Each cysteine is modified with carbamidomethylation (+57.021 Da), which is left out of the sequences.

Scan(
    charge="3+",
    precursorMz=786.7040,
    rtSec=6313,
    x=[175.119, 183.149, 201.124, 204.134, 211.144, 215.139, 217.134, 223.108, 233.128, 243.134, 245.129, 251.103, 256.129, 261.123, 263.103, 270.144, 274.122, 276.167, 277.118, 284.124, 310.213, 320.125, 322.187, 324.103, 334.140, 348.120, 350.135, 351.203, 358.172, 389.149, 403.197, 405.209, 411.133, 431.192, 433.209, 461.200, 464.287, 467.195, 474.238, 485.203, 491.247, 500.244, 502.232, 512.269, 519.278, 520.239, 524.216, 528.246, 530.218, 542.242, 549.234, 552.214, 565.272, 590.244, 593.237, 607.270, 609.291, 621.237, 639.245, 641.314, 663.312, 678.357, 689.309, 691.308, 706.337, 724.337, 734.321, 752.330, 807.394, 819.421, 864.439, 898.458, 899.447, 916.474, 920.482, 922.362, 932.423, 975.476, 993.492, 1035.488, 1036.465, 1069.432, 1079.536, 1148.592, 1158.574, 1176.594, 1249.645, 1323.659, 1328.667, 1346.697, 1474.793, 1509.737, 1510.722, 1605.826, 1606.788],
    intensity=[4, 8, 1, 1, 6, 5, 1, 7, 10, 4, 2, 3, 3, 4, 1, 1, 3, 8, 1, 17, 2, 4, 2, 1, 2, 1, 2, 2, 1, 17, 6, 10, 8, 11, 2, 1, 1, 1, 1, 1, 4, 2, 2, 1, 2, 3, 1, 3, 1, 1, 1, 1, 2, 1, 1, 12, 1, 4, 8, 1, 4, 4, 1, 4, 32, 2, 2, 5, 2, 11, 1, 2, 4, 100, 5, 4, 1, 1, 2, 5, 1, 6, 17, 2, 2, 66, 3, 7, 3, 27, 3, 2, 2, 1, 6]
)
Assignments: y1 +R = 175.119, y2 +T = 276.167, y3 +E = 405.209, y4 +D = 520.239, y5 +S = 607.270, y6 +V = 706.337, y7 +I = 819.421, y8 +P = 916.474, y9 +Y = 1079.536, y10 +P = 1176.594, y11 +F = 1323.659, y14 +PGE = 1606.788, b2 +SY = 251.103, b3 +C = 411.133, b4 +L = 524.216, b5 +D = 639.245, b6 +I = 752.330, y5-NH3 = 590.244, y6-NH3 = 689.309, y8-H2O = 898.458, y8-NH3 = 899.447, y10-H2O = 1158.574, b5-H2O = 621.237, b6-H2O = 734.321, a2 = 223.108, a6 = 724.337, int IP-CO = 183.149, int IP = 211.144, int FP-CO = 217.134, int PY-CO = 233.128, int FP = 245.129, int PY = 261.123, int CL = 274.122, int EF = 277.118, int PGE = 284.124, int PIV = 310.213, int YC = 324.103, int GEF = 334.140, int CLD = 389.149, int PGEF = 431.192, int CLDI = 502.232, int PIVSD = 512.269, int PGEFP = 528.246, int YCLD = 552.214, int PIVSDE = 641.314, int PGEFPY = 691.308
Matches: {"SYCLDIPGEFPYPIVSDETR": 0.99}
PTMs: only the fixed ones; Share of listed intensity explained: 76%; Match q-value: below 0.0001; Protein: 1-Cys peroxiredoxin (g.13796, A0A1B6G202)

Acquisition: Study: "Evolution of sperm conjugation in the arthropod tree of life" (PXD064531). Sample details: organism: Cuerna striata; material: spermatostyles (pooled from several males); extract: SDS-PAGE gel slice, in-gel tryptic digest; fraction: gel slice 4. Peptides were generated by digestion with trypsin. Instrument | Orbitrap Fusion Lumos.